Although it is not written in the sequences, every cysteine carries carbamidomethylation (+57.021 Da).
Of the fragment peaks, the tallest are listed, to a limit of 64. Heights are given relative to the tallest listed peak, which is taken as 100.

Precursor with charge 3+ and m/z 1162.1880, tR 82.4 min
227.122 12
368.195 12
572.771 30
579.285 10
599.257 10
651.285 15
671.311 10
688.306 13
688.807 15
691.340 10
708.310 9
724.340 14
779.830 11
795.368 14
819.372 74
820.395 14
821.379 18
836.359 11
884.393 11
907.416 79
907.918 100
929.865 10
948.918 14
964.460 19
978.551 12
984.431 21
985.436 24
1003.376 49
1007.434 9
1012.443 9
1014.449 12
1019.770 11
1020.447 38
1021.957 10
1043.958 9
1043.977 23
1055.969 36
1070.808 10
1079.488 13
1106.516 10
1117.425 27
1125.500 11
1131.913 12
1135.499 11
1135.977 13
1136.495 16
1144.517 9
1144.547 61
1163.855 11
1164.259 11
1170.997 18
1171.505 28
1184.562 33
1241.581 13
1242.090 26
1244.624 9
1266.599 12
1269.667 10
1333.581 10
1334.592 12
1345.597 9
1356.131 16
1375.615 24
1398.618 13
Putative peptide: GDQDAGACEVNPLACLPQAAACAPDLPAFSHGGF
Match confidence: very likely, 90%
Chemical formula: C148H222N42O50S3
Monoisotopic mass: 3483.5282 Da
Precursor error: +4.0 ppm
Matched intensity: 50%
Backbone bonds with an ion: 9 of 33
Specificity: one end was not made by the enzyme
Order not shown by the fragments: G1-V10, P12-L13, C15-L16, P17-A21, C22-A23, P24-L26, P27-A28, F29-F34
Peak labels:
368.195,internal PQAA
572.771,y11++
599.257,internal PQAAAC
651.285,y6
688.306,y13++
688.807,y13++ iso1
819.372,y8
907.416,y18++
907.918,y18++ iso1
1003.376,b10
1043.977,y20++
1079.488,y21++
1117.425,b11
1144.547,y11
1184.562,y23++
1241.581,y24++
1242.090,y24++ iso1
1375.615,y13
1398.618,b14

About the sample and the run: This sample is of Homo sapiens origin. Conditions of this sample: material: esophagogastric junction tissue. The proteins underwent trypsin digestion. The instrument in this experiment was autoflex.